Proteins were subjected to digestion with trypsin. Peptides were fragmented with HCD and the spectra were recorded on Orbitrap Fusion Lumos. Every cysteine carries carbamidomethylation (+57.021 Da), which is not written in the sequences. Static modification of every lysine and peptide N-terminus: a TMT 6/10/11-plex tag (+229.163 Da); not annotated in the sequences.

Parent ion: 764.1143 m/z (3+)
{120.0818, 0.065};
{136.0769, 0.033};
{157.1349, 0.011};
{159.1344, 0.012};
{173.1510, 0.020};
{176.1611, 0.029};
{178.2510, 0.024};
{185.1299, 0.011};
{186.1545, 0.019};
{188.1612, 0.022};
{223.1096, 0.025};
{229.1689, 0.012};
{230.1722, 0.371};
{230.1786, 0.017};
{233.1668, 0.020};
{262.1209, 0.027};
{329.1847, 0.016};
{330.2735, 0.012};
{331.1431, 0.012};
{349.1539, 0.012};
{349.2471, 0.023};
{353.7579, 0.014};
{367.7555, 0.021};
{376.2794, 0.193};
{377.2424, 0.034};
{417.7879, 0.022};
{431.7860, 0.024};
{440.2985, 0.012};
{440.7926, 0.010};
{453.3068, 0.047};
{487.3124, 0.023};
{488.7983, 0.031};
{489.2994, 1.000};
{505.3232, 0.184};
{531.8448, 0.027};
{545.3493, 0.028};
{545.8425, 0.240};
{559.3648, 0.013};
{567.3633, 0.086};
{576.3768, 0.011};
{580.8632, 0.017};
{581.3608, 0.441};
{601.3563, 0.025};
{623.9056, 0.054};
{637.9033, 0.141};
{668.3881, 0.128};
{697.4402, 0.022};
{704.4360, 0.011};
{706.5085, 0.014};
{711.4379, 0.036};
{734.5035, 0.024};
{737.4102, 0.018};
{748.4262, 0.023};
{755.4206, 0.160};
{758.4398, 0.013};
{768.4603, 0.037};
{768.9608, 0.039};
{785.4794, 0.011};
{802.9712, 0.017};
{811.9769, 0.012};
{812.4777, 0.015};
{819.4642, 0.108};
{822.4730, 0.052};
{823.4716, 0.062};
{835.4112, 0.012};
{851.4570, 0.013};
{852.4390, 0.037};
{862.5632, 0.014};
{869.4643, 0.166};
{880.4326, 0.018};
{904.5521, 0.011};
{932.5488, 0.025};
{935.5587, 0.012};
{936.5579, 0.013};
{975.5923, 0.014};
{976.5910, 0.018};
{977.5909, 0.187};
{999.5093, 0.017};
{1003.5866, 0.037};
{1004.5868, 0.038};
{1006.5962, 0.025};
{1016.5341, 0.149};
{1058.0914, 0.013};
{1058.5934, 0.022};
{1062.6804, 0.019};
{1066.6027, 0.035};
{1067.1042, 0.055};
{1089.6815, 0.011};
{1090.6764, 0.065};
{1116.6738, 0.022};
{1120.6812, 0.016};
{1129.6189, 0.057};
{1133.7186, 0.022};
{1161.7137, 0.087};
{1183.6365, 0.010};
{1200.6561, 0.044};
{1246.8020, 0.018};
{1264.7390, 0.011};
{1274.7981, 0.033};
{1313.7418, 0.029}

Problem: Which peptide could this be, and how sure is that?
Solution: FKQDIALFNSYEK
Confidence: confident

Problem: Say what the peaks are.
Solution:
m/z 120.0818: Imm-F
m/z 136.0769: Imm-Y
m/z 157.1349: IA-CO internal
m/z 185.1299: IA internal
m/z 230.1722: intact tag
m/z 262.1209: FN internal
m/z 331.1431: FNS-H2O internal
m/z 349.1539: FNS internal
m/z 349.2471: a1+
m/z 367.7555: b2++
m/z 376.2794: y1+
m/z 377.2424: b1+
m/z 431.7860: b3++
m/z 487.3124: y2-H2O+
m/z 489.2994: b4++
m/z 505.3232: y2+
m/z 545.8425: b5++
m/z 581.3608: b6++
m/z 601.3563: KQD internal
m/z 637.9033: b7++
m/z 668.3881: y3+
m/z 706.5085: a2+
m/z 711.4379: b8++
m/z 734.5035: b2+
m/z 737.4102: y4-H2O+
m/z 755.4206: y4+
m/z 758.4398: precursor-NH3+++
m/z 768.4603: b9++
m/z 768.9608: b9++ 13C
m/z 802.9712: b10-H2O++
m/z 811.9769: b10++
m/z 812.4777: b10++ 13C
m/z 851.4570: y5-H2O+
m/z 852.4390: y5-NH3+
m/z 862.5632: b3+
m/z 869.4643: y5+
m/z 977.5909: b4+
m/z 999.5093: y6-NH3+
m/z 1016.5341: y6+
m/z 1062.6804: a5+
m/z 1090.6764: b5+
m/z 1129.6189: y7+
m/z 1133.7186: a6+
m/z 1161.7137: b6+
m/z 1183.6365: y8-NH3+
m/z 1200.6561: y8+
m/z 1246.8020: a7+
m/z 1274.7981: b7+
m/z 1313.7418: y9+

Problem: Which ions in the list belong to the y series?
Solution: y1, y2, y3, y4, y5, y6, y7, y8 and y9.

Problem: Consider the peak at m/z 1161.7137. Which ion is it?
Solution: The peak at m/z 1161.7137 is b6+: the first 6 residues (FKQDIA), charge 1+.

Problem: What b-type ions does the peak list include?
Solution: b1, b2, b3, b4, b5, b6, b7, b8, b9 and b10.

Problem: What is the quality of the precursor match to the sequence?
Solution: The calculated m/z equals 764.1065; accordingly, the error equals +10.2 ppm.